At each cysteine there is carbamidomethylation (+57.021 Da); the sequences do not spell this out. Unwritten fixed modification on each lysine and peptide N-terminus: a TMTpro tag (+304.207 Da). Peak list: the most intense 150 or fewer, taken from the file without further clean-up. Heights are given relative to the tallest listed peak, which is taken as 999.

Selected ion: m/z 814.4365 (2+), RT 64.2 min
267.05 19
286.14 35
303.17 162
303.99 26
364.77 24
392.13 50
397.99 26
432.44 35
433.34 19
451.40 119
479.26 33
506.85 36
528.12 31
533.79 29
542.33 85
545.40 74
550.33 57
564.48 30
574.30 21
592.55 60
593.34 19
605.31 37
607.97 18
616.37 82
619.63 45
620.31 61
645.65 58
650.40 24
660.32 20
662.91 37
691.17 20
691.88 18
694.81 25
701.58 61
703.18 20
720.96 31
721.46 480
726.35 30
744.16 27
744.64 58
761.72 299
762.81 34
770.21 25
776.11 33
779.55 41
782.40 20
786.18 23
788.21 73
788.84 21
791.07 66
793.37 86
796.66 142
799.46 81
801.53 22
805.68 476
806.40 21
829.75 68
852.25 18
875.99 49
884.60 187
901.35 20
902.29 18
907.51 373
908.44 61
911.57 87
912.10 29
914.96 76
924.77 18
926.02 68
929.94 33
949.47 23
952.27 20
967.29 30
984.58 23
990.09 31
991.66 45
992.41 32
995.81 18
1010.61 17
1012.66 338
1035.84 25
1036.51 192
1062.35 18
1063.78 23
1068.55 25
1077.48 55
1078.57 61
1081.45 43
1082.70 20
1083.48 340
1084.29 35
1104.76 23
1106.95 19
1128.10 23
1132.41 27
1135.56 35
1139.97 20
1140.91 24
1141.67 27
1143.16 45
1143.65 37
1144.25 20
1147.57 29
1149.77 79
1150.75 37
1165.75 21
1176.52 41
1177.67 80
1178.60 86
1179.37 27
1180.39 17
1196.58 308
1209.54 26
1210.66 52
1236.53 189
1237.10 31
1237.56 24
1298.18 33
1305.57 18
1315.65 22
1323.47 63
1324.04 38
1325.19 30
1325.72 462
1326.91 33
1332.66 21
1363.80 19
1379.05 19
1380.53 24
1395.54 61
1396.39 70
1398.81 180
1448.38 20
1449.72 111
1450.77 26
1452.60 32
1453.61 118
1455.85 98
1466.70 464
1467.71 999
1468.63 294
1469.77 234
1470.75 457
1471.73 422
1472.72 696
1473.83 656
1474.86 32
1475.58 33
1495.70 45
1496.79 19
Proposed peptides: {"SSLEYQALEQR": "99%"}
Mods: only the fixed ones | Formula: C64[13C]7H115N17[15N]2O24 | Mass error: +2.9 ppm | Backbone bonds with an ion: 10 of 10 | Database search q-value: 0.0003 | Protein match: Interphotoreceptor matrix proteoglycan 1 (Impg1, Q8R1W8) | Position in protein: 598-608 | Taxon: Mus musculus | Order not shown by the fragments: none
Assignments: {"286.14": "y2-NH3+", "303.17": "y2+", "392.13": "b1+", "451.40": "a2+", "479.26": "b2+", "545.40": "y4+", "564.48": "a3+", "574.30": "b3-H2O+", "616.37": "y5+", "721.46": "b4+", "726.35": "y6-H2O+", "805.68": "p-H2O++", "884.60": "b5+", "907.51": "y7+", "908.44": "y7+ iso1", "1012.66": "b6+", "1036.51": "y8+", "1083.48": "b7+", "1084.29": "b7+ iso1", "1178.60": "b8-H2O+", "1196.58": "b8+", "1236.53": "y10+", "1325.72": "b9+", "1326.91": "b9+ iso1", "1453.61": "b10+"}

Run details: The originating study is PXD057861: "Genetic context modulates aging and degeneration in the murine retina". Source organism: Mus musculus. Protease: trypsin. Mass spectrometer Orbitrap Eclipse, fragmentation CID. The fragment scans are low resolution (about ±0.5 m/z).